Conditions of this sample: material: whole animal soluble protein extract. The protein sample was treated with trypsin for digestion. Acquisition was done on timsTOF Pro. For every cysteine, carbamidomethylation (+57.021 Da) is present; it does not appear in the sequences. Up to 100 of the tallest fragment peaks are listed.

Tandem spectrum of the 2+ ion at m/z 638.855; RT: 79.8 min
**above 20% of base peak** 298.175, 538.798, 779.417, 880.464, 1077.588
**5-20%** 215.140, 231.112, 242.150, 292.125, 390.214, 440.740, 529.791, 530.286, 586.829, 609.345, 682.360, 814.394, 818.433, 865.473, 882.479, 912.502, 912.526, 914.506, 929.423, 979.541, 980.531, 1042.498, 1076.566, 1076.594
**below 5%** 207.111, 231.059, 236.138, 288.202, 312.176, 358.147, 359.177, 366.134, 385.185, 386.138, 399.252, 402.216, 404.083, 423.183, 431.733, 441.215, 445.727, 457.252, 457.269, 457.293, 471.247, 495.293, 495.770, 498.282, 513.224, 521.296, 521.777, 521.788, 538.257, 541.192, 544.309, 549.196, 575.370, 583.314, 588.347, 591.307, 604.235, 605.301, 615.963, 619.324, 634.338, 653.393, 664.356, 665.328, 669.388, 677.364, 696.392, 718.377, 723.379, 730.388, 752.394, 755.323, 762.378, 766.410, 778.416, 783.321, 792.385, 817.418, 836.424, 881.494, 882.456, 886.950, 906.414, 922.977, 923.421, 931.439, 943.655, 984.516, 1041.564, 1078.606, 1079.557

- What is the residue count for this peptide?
  Its length is 11 residues.

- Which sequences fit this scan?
  SLPVTPQIEHR
Reliability: 0.99

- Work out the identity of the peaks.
  312.176 = y2+, 441.215 = y3+, 682.360 = y5+, 779.417 = y6+, 390.214 = y6++, 880.464 = y7+, 440.740 = y7++, 979.541 = y8+, 1076.594 = y9+, 538.798 = y9++, 298.175 = b3+, 664.356 = y5-H2O+, 665.328 = y5-NH3+, 762.378 = y6-NH3+, 431.733 = y7-H2O++, 529.791 = y9-H2O++, 530.286 = y9-NH3++, 586.829 = y10-NH3++, 242.150 = int QI, 605.301 = int PQIEH

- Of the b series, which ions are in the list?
  b3.

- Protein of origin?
  non-specific serine/threonine protein kinase (EDS130_LOCUS7710, A0A813X2V2, Adineta ricciae), residues 5199 to 5209; the same sequence is also encoded elsewhere (other genes: 2).

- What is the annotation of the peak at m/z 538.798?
  m/z 538.798 represents y9++, namely the last 9 residues (PVTPQIEHR), charge 2+.